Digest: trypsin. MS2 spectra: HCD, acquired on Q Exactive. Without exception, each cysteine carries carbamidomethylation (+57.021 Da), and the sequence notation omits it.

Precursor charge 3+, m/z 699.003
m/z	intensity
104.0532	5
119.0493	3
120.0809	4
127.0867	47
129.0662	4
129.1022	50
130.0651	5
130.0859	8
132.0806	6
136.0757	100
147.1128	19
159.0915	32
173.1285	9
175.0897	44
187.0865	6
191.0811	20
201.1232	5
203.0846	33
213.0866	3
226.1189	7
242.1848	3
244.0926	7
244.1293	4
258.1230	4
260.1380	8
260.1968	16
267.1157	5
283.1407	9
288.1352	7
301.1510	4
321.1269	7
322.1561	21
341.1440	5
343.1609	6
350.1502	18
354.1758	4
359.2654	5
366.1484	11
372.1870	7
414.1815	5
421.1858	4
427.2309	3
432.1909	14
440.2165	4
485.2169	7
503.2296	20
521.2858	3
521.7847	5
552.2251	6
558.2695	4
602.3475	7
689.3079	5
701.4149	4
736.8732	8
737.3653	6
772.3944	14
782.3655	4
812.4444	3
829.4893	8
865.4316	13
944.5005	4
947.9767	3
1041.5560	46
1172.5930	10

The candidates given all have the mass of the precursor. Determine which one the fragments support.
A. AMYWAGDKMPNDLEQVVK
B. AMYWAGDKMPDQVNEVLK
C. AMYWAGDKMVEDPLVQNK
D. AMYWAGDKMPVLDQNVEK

B, peptide AMYWAGDKMPDQVNEVLK. Matched b and y ions by option: 13 for A, 16 for B, 10 for C and 11 for D.

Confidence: 99%
Fragment matches:
| m/z | ion |
|---|---|
| 104.0532 | imm. M |
| 129.0662 | int. AG |
| 129.1022 | y1-H2O |
| 130.0859 | y1-NH3 |
| 136.0757 | imm. Y |
| 147.1128 | y1 |
| 159.0915 | imm. W |
| 175.0897 | a2 |
| 203.0846 | b2 |
| 213.0866 | int. PD |
| 242.1848 | y2-H2O |
| 244.0926 | int. DQ |
| 244.1293 | int. DK |
| 258.1230 | int. WA |
| 260.1968 | y2 |
| 301.1510 | int. GDK |
| 322.1561 | int. YW-CO |
| 341.1440 | int. PDQ |
| 343.1609 | int. DQV |
| 350.1502 | int. YW |
| 359.2654 | y3 |
| 366.1484 | b3 |
| 372.1870 | int. AGDK |
| 421.1858 | int. YWA |
| 432.1909 | int. GDKM |
| 440.2165 | int. PDQV |
| 521.2858 | y9++ |
| 552.2251 | b4 |
| 602.3475 | y5 |
| 701.4149 | y6 |
| 736.8732 | y13++ |
| 772.3944 | y14++ |
| 812.4444 | y7-NH3 |
| 829.4893 | y7 |
| 865.4316 | y15++ |
| 944.5005 | y8 |
| 1041.5560 | y9 |
| 1172.5930 | y10 |